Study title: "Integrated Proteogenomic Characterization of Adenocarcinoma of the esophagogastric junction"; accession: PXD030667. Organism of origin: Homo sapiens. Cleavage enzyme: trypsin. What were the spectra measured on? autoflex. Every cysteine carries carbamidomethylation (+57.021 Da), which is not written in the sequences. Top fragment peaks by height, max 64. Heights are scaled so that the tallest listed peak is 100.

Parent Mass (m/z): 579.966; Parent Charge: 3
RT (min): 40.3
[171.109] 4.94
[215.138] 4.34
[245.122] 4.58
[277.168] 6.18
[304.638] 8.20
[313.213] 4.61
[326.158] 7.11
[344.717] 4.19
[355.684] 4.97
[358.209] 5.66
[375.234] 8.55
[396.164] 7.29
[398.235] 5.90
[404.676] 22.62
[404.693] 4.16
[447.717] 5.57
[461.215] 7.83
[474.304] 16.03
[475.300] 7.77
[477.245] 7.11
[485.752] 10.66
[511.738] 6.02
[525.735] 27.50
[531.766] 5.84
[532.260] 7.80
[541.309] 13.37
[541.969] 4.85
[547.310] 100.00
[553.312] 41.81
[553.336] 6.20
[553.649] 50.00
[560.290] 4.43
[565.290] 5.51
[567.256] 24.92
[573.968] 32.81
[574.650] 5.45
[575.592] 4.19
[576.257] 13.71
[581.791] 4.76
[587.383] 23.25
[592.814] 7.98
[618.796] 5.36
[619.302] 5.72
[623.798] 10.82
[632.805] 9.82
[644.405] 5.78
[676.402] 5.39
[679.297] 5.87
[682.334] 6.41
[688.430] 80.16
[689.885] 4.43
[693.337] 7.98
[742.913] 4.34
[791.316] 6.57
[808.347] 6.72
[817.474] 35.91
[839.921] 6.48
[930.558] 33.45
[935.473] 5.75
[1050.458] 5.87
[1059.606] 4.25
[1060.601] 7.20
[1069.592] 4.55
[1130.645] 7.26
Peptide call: RRS[Phospho]QAELETLVLSR, 99%
Modifications: phosphorylation on S3 | Residues the ladder does not order: S3-Q4, L12-R14
Labelled peaks:
215.138  internal TL
245.122  y2-NH3
304.638  b4++
313.213  b2
344.717  y6++
355.684  b6-H3PO4++
358.209  y3-NH3
375.234  y3
396.164  b6-NH3++
404.676  b6++
461.215  b7++
474.304  y4
525.735  b8++
547.310  parent-H3PO4+++
567.256  b9-H2O++
573.968  parent-H2O+++
576.257  b9++
587.383  y5
623.798  b10-H2O++
632.805  b10++
679.297  b5
682.334  b11++
688.430  y6
689.885  b12-H3PO4++
791.316  b6-NH3
808.347  b6
817.474  y7
930.558  y8
1050.458  b8
1059.606  y9
1130.645  y10